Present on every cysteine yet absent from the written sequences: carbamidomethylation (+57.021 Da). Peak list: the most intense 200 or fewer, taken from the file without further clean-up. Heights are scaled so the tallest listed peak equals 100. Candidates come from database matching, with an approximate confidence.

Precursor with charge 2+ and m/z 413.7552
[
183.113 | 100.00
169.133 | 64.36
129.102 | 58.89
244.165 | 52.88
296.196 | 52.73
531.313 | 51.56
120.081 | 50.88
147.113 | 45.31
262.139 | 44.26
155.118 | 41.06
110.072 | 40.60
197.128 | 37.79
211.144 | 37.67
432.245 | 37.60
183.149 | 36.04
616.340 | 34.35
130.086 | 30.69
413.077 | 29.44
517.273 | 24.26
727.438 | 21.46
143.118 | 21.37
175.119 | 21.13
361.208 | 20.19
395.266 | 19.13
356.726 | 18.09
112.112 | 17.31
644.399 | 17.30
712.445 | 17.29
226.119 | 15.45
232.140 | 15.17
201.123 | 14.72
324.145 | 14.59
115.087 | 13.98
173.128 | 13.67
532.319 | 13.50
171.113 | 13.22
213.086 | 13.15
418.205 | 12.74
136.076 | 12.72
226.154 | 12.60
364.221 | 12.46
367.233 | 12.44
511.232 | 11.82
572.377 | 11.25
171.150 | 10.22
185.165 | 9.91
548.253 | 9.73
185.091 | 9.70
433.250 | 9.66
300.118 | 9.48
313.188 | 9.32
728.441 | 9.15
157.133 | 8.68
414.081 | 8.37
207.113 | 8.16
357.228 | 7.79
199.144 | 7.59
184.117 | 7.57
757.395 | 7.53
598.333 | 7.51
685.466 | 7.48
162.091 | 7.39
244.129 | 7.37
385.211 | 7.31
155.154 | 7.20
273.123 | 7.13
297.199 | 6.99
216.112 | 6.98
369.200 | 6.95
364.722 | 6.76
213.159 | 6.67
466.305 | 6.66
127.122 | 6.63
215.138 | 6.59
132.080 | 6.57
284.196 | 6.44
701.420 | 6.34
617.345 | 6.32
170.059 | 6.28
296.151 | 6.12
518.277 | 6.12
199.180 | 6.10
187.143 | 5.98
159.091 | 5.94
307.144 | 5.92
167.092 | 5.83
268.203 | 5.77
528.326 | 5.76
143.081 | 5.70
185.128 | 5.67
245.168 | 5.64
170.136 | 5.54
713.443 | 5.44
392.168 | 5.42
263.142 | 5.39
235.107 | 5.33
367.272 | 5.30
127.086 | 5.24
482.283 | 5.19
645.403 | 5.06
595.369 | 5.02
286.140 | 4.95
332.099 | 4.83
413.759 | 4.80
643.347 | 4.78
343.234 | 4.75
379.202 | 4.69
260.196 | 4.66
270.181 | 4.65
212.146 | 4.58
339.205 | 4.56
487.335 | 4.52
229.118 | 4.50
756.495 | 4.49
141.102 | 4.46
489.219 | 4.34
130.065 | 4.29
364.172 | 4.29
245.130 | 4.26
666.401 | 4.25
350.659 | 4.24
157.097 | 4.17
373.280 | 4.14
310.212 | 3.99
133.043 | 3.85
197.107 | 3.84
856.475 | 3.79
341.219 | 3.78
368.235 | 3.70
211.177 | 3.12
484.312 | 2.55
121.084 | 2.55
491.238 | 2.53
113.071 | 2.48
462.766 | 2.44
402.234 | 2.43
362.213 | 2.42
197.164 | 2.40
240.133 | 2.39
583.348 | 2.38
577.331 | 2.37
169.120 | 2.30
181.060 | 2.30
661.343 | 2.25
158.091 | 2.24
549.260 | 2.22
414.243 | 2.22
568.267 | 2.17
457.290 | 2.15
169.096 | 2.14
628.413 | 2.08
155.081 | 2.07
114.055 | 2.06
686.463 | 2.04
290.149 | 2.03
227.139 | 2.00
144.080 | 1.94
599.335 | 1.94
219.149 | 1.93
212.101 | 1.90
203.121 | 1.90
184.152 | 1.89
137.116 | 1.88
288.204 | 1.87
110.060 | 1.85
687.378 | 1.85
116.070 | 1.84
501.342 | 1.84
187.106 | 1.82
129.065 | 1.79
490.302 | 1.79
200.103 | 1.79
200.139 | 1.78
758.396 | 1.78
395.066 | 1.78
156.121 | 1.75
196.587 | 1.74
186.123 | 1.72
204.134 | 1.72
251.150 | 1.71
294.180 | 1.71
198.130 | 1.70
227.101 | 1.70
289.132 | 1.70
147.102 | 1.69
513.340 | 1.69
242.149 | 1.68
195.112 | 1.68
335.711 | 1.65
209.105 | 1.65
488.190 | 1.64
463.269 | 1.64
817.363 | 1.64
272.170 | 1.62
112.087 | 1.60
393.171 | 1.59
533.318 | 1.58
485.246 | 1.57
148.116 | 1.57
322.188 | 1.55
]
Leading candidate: (+26)-VGLVAVDK
Conf.: 0.55
Alternative assignments: (+26)-VGIVAVDK (0.30)
Leucine and isoleucine cannot be told apart here.
Measured neutral mass: 825.496 Da
Interpreted peaks (first sequence): y1 at 147.113, y2 at 262.139, y3 at 361.208, y4 at 432.245, y5 at 531.313, y6 at 644.399, y7 at 701.420, b2 at 183.113, b3 at 296.196, b4 at 395.266, b5 at 466.305, y1-H2O at 129.102, y1-NH3 at 130.086, y2-H2O at 244.129, a2 at 155.118, a3 at 268.203, a4 at 367.272, internal GLV at 270.181, internal LVA at 284.196, internal AVD at 286.140, internal GLVA at 341.219, internal VAVD at 385.211, y1 13C at 148.116, a2 13C at 156.121, b2 13C at 184.117, y2 13C at 263.142, b3 13C at 297.199, y3 13C at 362.213, y4 13C at 433.250, y5 13C at 532.319, y5 13C2 at 533.318, y6 13C at 645.403

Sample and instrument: Sample organism: Homo sapiens. Conditions of this sample: strain: LN308 glioblastoma cell line; material: conditioned medium (secretome); medium: serum-free DMEM; extract: ethanol-precipitated proteins, tryptic digest. Peptides were generated by digestion with trypsin. These are HCD spectra acquired on Q Exactive.